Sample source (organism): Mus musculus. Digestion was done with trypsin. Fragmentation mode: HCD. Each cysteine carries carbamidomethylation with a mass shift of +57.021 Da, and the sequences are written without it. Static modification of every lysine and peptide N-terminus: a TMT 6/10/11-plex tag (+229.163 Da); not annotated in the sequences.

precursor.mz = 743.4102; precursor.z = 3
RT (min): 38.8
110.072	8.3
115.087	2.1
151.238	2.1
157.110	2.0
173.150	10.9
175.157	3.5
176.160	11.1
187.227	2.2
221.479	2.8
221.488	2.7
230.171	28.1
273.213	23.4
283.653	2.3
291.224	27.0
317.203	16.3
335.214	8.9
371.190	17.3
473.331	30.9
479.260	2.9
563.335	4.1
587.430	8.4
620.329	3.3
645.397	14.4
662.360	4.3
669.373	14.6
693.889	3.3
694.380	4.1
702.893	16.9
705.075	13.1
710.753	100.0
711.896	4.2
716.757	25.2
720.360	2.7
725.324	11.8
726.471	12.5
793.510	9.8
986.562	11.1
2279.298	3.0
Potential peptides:
* KHS[Phospho]PDRQDGPVPK | 0.90
Modifications: phosphorylation on S3
Molecular formula: C86[13C]12H162N24[15N]3O29P
Mass error: +0.2 ppm
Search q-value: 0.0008
From protein: G-patch domain and KOW motifs-containing protein (Gpkow, Q56A08)
Position in protein: 346-358
Protein's organism: Mus musculus
Measured neutral mass: 2227.209 Da
Stretches of unproven order: H2-S3, P4-D5, R6-D8, G9-V11, P12-K13
Matched peaks: 473.331 (y2), 726.471 (y5), 563.335 (y8++), 669.373 (y10++), 587.430 (b1), 793.510 (b3-H3PO4), 702.893 (b8-H3PO4++), 710.753 (precursor-H3PO4+++), 110.072 (immonium H), 230.171 (cleaved tag)